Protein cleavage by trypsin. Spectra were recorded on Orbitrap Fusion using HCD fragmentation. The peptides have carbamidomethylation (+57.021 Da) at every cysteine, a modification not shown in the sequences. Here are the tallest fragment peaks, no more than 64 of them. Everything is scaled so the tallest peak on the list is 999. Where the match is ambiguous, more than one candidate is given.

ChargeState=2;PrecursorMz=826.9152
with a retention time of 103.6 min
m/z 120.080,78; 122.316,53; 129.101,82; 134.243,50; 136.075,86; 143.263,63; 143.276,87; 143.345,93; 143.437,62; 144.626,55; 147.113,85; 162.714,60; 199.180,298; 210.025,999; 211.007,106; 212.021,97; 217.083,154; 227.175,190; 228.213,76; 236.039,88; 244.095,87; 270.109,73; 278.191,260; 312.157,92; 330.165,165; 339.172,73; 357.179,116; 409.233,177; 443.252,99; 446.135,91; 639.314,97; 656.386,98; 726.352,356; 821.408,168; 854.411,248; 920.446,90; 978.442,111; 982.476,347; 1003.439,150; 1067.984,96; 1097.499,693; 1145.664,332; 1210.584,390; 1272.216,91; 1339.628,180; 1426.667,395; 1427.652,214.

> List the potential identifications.
1. LLSELDQQSTEMPR(+6.02) (confidence 99%)

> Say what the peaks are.
278.191 [y2], 409.233 [y3], 639.314 [y5], 726.352 [y6], 854.411 [y7], 982.476 [y8], 1097.499 [y9], 1210.584 [y10], 1339.628 [y11], 1426.667 [y12], 227.175 [b2], 443.252 [b4], 199.180 [a2], 217.083 [int. SE], 244.095 [int. DQ], 312.157 [int. LSE-H2O], 330.165 [int. LSE], 357.179 [int. LDQ]

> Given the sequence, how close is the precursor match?
The expected m/z is 826.9164, making the error -1.5 ppm.

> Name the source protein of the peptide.
Double-stranded RNA-binding protein Staufen homolog 1 (STAU1, O95793), residues 552 to 565.

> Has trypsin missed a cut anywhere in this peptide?
Missed sites: 0.